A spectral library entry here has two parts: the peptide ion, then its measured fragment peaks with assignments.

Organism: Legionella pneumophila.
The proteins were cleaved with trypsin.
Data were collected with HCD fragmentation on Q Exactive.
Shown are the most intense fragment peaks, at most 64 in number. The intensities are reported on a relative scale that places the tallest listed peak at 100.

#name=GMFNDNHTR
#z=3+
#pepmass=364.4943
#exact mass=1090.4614
m/z  相対強度  帰属
103.055  3
104.053  5  Imm-M
110.072  5  Imm-H
113.071  100
120.081  94  Imm-F
129.102  2
141.066  4
147.113  1
161.074  35  a2
165.102  3
172.043  1
175.087  2
175.119  10  y1
187.108  2
189.069  8  b2
200.140  1
205.064  1
207.116  2  y3^2
214.553  2
217.097  9
230.077  3  int. ND
234.124  2  int. FN-CO
245.092  4
247.112  2
251.121  2
255.624  1  y4-NH3^2
258.156  1  y2-H2O
262.118  6  int. FN
264.138  4  y4^2
276.166  12  y2
302.361  2
304.133  2
313.138  2  y5-NH3^2
321.651  3  y5^2
326.643  3
338.182  3
352.640  2
360.119  1
361.154  2
361.646  5
369.667  2  y6-H2O^2
370.159  8  y6-NH3^2
377.145  2  int. FND
378.672  16  y6^2
384.156  3
413.225  10  y3
426.175  2
434.688  3
435.179  2
443.202  2  y7-H2O^2
443.693  7  y7-NH3^2
452.207  12  y7^2
493.216  2
510.242  3  y4-NH3
527.268  17  y4
564.240  2
581.267  1
607.258  1
625.268  3  y5-NH3
642.295  21  y5
652.279  2
739.311  5  y6-NH3
756.338  18  y6
767.307  13
Match probability: 99%

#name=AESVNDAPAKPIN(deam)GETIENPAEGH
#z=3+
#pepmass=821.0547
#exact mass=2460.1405
m/z  相対強度  帰属
102.055  14  Imm-E
110.072  22  Imm-H
129.102  71
141.102  14  int. AP-CO
155.081  15
156.077  62  y1
159.113  43  int. SV-CO
169.097  26  int. AP
173.092  58  a2
183.149  14
187.108  22  int. SV
187.144  10
200.139  15  int. AK
201.087  93  b2
212.427  29
213.098  61  y2
230.077  15  int. ND
240.134  10  int. APA
243.108  10
270.108  85  b3-H2O
288.119  72  b3
297.192  90  int. PAK
298.139  15  int. PAE
301.114  19  int. NDA
301.150  12  int. SVN
302.367  19
341.181  24
342.140  26  y3
355.161  14  int. DAPA
359.192  16
368.229  15  int. APAK
369.176  43  b4-H2O
416.177  13  int. SVND
452.177  9
469.204  21
507.329  25  int. PAKPI
510.231  100  y5
550.250  13
551.254  28
581.218  10
592.255  15
593.257  26
598.246  11  b6-H2O
599.229  14  b6-NH3
622.355  11  int. PAKPIN(deam)
624.274  47  y6
735.306  11  y7-H2O
739.841  16  y14^2
753.316  47  y7
803.888  10  y15^2
808.417  11
866.399  22  y8
887.934  71  y17^2
909.466  10
922.462  11
923.452  33  y18^2
967.447  23  y9
980.965  12  y19^2
1029.478  12  y20-NH3^2
1037.988  36  y20^2
1131.036  9  y22^2
1153.512  37  y11
1268.538  31  y12
1478.675  64  y14
Match probability: 99%

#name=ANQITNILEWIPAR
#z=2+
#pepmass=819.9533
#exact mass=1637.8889
m/z  相対強度  帰属
101.071  31  Imm-Q
120.081  5
134.739  3
136.076  3
141.066  2
169.061  4  b2-NH3
175.119  13  y1
186.087  15  b2
197.128  3
203.114  6
214.118  3
214.155  6  int. QI-CO
216.098  2  int. TN
242.150  4  int. QI
243.109  6  int. NQ
286.151  3  a3
296.135  3  b3-H2O
297.119  10  b3-NH3
302.367  6
314.146  54  b3
325.187  2
325.198  3  y3-H2O
326.182  6  y3-NH3
329.181  3  int. ITN
343.209  100  y3
356.192  3  int. NQI
365.182  6
382.208  8
399.235  4  a4
410.203  4  b4-NH3
427.230  10  b4
440.214  2
445.247  6
456.293  27  y4
493.240  2
510.268  3  b5-H2O
511.251  4  b5-NH3
528.278  4  b5
553.297  4
590.257  3
607.283  7
608.263  2
625.294  5  b6-NH3
642.321  3  b6
642.372  31  y5
695.372  5
710.383  3
718.407  4  y12-H2O^2
720.369  2
721.350  4
738.378  8  b7-NH3
755.404  9  b7
771.415  31  y6
851.463  3  b8-NH3
865.478  3
884.499  63  y7
980.504  4  b9-NH3
997.583  15  y8
1111.625  26  y9
1134.689  4
1183.612  3  b10
1212.673  73  y10
1325.757  21  y11
1453.818  2  y12
Match probability: 99%

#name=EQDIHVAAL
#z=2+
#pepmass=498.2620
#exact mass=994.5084
m/z  相対強度  帰属
102.055  14  a1
110.072  27  Imm-H
120.081  9
129.066  37
129.102  6
132.102  100  y1
136.076  23
143.081  8  int. AA
147.076  10
147.113  5
150.058  4
157.134  13
171.113  4  int. VA
173.128  5
175.119  4
182.081  4
185.128  6  y2-H2O
185.165  6
195.076  6
201.123  6
203.139  44  y2
209.140  6  int. HV-CO
212.103  10
213.160  6
213.502  7
213.509  7
215.139  6
223.071  8
237.134  13  int. HV
240.098  32  b2-H2O
249.160  16
290.161  5
300.155  5
302.367  8
308.171  10  int. HVA
338.674  13
355.124  11  b3-H2O
366.177  26  int. DIH
379.208  10  int. HVAA
385.227  5
437.250  7
465.245  14  int. DIHV
492.293  5
510.303  9  y5
536.283  18
548.319  26
577.273  8
588.241  6
605.268  60  b5-H2O
607.320  10
623.278  11  b5
661.404  6
676.341  8
687.309  7
704.336  59  b6-H2O
709.352  5
722.346  5  b6
722.429  5
738.414  7  y7
758.346  9
775.373  74  b7-H2O
793.383  5  b7
829.385  4
846.410  34  b8-H2O
Match probability: 99%

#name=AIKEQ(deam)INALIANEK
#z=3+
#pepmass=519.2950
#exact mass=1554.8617
m/z  相対強度  帰属
110.072  7
120.081  18
127.087  22
129.102  27  y1-H2O
130.086  7  y1-NH3
136.076  6
143.081  5
147.113  17  y1
155.081  71
157.134  50  a2
158.092  7  int. NA-CO
166.086  8
173.128  6
182.081  7
185.128  17  b2
186.087  12  int. NA
199.180  10  int. LI-CO
201.123  10
219.080  6
227.175  6  int. LI
234.145  9
240.134  7
240.171  18
242.113  8
244.093  7  int. NE
253.118  16
256.165  14
258.145  18  y2-H2O
263.138  14
264.146  6
268.165  39
276.155  14  y2
299.061  19
299.171  11  int. INA
302.362  17
315.130  6  int. ANE
320.160  24
327.202  16
337.187  14
355.197  36
373.171  10  y3-NH3
373.208  10
390.198  27  y3
428.214  6  int. Q(deam)INA
444.209  6  y4-NH3
461.235  68  y4
484.255  6
500.271  6  int. IKEQ(deam)
502.266  20
571.309  17  b5
574.319  100  y5
597.287  6
614.314  13
668.324  9
684.393  11  b6
685.351  16
687.404  29  y6
753.414  6
756.391  5
758.441  13  y7
781.408  8  b7-NH3
798.436  12  b7
852.444  7  b8-NH3
869.473  18  b8
Match probability: 95%